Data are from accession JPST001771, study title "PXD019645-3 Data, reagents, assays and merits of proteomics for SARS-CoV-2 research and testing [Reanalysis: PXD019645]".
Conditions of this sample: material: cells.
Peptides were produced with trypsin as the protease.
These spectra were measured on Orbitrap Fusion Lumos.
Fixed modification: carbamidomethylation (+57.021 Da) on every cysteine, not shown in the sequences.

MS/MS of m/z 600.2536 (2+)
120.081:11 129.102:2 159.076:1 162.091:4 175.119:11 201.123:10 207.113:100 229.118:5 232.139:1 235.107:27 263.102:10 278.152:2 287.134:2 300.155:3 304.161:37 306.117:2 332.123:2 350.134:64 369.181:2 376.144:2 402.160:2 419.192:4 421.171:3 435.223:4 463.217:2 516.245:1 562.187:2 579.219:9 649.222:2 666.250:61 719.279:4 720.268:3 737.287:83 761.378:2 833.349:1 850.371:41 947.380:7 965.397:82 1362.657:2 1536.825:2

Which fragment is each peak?
y1 175.119; y2 304.161; y3 419.192; y4 579.219; y5 666.250; y6 737.287; y7 850.371; y8 965.397; b2 235.107; b3 350.134; b4 463.217; y2-NH3 287.134; y3-NH3 402.160; y4-NH3 562.187; y5-NH3 649.222; y6-H2O 719.279; y7-NH3 833.349; y8-H2O 947.380; b3-H2O 332.123; b5-H2O 516.245; a2 207.113; a4 435.223; AS internal 159.076; DL-CO internal 201.123; DL internal 229.118; FD internal 263.102; DLA internal 300.155; Imm-F 120.081

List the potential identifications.
SFDLASCDER
Match probability: 99%